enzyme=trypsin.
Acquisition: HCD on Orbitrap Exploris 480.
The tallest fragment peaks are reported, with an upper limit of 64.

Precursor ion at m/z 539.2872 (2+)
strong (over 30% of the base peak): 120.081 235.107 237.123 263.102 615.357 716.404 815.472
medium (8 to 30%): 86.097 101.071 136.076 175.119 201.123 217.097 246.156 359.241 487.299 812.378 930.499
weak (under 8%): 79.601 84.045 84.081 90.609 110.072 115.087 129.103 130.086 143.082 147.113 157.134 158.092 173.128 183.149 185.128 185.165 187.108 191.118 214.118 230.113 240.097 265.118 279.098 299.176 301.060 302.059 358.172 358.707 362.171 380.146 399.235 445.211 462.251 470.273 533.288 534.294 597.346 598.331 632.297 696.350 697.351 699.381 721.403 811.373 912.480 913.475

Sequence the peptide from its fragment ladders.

Precursor m/z 539.2872, charge 2+, neutral mass 1076.560 Da.

Beginning at water plus a proton (19.018), read the y ions from the C-terminus:
y1 175.119: +156.101 = R
y2 246.156: +71.037 = A
y3 359.241: +113.085 = L/I
y4 487.299: +128.058 = Q
y5 615.357: +128.058 = Q
y6 716.404: +101.047 = T
y7 815.472: +99.068 = V
y8 930.499: +115.027 = D
Gap between the last y ion and the whole peptide (MH+): 147.07 = F

b ions in order from the N-terminus, measured from a proton (1.007):
b2 263.102: +262.095 = a gap, perhaps D + F, or M + M
b3 362.171: +99.069 = V

Result: FDVTQQLAR, 1076.561 Da (calculated). The mass differences alone cannot distinguish L from I.

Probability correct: 99%
Peak identities: immonium Q-NH3 84.045 | immonium L/I 86.097 | immonium Q 101.071 | immonium F 120.081 | LA-CO internal 157.134 | y1-NH3 158.092 | VT-CO internal 173.128 | y1 175.119 | LA internal 185.128 | VT internal 201.123 | TQ internal 230.113 | a2 235.107 | y2 246.156 | b2 263.102 | TQQ internal 358.172 | y6^2 358.707 | y3 359.241 | b3 362.171 | y7-H2O^2 399.235 | b4-H2O 445.211 | y4-NH3 470.273 | y4 487.299 | y5-NH3 598.331 | y5 615.357 | y6-NH3 699.381 | y6 716.404 | y7 815.472 | y8-NH3 913.475 | y8 930.499